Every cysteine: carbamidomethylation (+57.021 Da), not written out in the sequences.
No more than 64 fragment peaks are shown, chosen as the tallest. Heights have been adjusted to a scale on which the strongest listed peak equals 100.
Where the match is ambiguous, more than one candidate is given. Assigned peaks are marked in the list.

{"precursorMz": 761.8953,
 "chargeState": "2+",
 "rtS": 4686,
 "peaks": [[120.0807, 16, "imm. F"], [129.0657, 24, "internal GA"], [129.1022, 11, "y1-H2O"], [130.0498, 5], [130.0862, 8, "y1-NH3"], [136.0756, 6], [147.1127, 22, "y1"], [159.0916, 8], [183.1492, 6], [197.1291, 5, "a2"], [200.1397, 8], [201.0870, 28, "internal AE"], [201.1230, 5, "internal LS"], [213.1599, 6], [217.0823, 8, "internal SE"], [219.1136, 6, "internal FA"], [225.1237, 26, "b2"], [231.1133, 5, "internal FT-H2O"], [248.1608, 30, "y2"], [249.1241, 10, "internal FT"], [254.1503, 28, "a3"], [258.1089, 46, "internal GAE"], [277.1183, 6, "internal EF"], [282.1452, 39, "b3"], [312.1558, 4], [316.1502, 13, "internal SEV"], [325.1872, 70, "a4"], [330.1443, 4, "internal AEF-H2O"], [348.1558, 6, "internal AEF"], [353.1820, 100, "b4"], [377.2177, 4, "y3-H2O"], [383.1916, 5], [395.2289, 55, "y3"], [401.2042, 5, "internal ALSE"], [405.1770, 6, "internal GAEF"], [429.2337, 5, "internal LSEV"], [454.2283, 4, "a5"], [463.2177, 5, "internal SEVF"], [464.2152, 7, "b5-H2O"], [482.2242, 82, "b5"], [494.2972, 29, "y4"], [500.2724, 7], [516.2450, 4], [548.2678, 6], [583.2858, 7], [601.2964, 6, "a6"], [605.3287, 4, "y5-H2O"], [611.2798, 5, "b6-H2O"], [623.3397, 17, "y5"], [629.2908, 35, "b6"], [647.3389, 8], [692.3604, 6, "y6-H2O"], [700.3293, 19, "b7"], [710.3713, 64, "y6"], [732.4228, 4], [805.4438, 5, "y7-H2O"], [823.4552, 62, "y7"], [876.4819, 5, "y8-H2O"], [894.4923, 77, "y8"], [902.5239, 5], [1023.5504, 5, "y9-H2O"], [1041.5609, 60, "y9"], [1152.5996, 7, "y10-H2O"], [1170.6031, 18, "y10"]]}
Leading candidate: [Gln->pyro-Glu]-QLGAEFALSEVFTK (99%)
Elemental formula: C71H107N15O22 | Error: +3.0 ppm | Explained intensity: 92% | Backbone bonds with an ion: 12 of 13 | Neutral mass: 1521.776 Da

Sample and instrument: enzyme=trypsin. Fragment spectra were generated by HCD and measured on Orbitrap Exploris 480.